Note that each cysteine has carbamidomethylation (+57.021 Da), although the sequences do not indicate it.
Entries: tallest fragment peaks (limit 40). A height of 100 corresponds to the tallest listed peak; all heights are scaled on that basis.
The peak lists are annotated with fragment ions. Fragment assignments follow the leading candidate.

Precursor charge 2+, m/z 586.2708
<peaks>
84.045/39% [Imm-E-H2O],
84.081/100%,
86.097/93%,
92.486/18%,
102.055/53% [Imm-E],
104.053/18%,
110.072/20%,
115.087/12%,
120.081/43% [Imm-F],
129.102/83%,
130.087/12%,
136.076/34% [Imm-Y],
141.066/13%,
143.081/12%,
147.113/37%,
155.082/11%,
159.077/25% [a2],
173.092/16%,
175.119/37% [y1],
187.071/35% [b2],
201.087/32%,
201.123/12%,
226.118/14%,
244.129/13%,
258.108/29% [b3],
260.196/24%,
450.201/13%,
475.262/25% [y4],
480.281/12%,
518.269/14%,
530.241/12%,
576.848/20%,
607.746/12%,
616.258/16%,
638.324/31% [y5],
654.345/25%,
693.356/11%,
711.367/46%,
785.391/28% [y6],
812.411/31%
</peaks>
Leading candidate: ADAEFYTAQR, probability 0.99
Molecular formula: C51H74N14O18; Monoisotopic mass: 1170.5306 Da; Intensity explained: 34%; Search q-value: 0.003; Stretches of unproven order: A1-D2, T7-Q9

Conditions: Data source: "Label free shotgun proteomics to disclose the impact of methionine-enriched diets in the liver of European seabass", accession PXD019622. This sample is of Dicentrarchus labrax origin. Experimental condition: material: liver; time: 85 days of feeding. Proteins were cut into peptides with trypsin. Data were collected on Q Exactive.